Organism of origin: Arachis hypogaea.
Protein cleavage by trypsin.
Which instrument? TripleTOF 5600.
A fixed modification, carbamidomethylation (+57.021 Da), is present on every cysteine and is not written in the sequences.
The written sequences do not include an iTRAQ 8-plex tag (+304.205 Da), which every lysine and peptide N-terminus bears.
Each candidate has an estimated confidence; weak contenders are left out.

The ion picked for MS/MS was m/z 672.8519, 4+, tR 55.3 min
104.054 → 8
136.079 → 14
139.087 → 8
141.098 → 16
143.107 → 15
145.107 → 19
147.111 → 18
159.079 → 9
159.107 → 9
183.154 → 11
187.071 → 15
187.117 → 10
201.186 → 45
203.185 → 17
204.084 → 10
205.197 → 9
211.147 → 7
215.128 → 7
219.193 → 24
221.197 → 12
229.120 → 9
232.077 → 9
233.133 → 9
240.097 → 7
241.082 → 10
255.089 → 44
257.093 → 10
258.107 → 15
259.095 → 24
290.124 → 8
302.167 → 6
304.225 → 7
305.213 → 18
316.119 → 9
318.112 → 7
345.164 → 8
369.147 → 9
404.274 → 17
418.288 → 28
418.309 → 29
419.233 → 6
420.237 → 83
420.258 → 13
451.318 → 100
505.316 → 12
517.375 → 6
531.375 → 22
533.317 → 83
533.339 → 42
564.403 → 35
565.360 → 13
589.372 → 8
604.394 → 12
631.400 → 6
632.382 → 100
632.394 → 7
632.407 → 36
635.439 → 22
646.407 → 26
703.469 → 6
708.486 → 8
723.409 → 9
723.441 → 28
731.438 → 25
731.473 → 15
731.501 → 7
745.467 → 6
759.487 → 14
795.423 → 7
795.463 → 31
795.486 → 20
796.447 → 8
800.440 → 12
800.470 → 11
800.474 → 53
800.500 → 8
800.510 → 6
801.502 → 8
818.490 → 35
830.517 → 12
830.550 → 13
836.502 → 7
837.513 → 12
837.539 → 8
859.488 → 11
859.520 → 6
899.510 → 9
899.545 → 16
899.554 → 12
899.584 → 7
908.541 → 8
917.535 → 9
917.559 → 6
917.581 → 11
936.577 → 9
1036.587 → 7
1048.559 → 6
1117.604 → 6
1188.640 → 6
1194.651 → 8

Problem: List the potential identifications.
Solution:
1. DLVVSVMSAMGEEQICALK, probability 99%

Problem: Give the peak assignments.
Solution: 451.32 -> y1, 564.40 -> y2, 635.44 -> y3, 795.46 -> y4, 908.54 -> y5, 420.24 -> b1, 533.32 -> b2, 632.39 -> b3, 731.47 -> b4, 818.49 -> b5, 917.56 -> b6, 800.47 -> b5-H2O, 899.55 -> b6-H2O, 1117.60 -> b8-H2O, 1188.64 -> b9-H2O, 604.39 -> a3, 703.47 -> a4, 318.11 -> int(MGE), 104.05 -> imm(M), 305.21 -> cleaved tag

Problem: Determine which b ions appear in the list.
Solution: b1, b2, b3, b4, b5 and b6.